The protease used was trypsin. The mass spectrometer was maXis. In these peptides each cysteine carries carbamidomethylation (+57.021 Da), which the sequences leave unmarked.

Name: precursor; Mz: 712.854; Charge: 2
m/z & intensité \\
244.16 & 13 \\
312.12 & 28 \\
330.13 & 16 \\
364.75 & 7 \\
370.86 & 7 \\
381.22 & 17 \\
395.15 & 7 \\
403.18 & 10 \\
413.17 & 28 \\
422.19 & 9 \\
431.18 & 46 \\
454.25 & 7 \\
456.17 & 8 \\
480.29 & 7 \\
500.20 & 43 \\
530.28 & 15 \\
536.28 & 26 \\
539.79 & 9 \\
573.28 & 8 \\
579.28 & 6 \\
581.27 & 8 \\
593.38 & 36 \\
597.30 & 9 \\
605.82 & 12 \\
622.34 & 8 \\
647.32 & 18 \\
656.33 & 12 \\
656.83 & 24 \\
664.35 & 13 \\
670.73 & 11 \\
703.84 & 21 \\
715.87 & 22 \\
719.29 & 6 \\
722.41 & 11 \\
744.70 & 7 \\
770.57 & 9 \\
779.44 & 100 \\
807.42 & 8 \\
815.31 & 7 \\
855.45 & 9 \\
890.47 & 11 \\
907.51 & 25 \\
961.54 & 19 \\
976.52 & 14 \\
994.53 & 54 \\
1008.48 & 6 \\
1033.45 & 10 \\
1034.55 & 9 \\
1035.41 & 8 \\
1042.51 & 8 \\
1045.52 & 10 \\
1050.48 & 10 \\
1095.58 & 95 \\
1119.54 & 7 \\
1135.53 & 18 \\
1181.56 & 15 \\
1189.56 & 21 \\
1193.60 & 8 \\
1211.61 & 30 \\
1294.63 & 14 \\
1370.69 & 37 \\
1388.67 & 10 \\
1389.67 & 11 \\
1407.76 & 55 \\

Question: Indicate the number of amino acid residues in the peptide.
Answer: The peptide has 13 residues.

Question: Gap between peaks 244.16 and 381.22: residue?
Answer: Spacing 137.06 -> histidine (H), residue mass 137.06.

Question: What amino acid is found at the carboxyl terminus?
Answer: K (lysine).

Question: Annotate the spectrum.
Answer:
ion	m/z
y2	244.16
y3	381.22
y4	480.29
y5	593.38
y6	722.41
y7	779.44
y8	907.51
y8^2	454.25
y9	994.53
y10	1095.58
y12^2	656.33
b3	330.13
b4	431.18
b11	1181.56
y8-NH3	890.47
y9-H2O	976.52
y11-NH3^2	597.30
y12-NH3	1294.63
y12-H2O^2	647.32
b3-H2O	312.12
b4-H2O	413.17
b5-H2O	500.20
b8-NH3	815.31
a4	403.18
prec-H2O^2	703.84

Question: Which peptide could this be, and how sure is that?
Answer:
- [Acetyl]-ATDTSQGELVHPK (confidence 0.99)

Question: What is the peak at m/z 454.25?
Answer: Ion: y8^2. m/z: 454.25. Corresponds to the last 8 residues (QGELVHPK), charge 2+.

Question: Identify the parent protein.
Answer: Heterochromatin protein 1-binding protein 3 (HP1BP3, Q5SSJ5), residues 2 to 14.

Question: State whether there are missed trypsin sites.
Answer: No.

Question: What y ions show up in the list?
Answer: y2, y3, y4, y5, y6, y7, y8, y9, y10 and y12.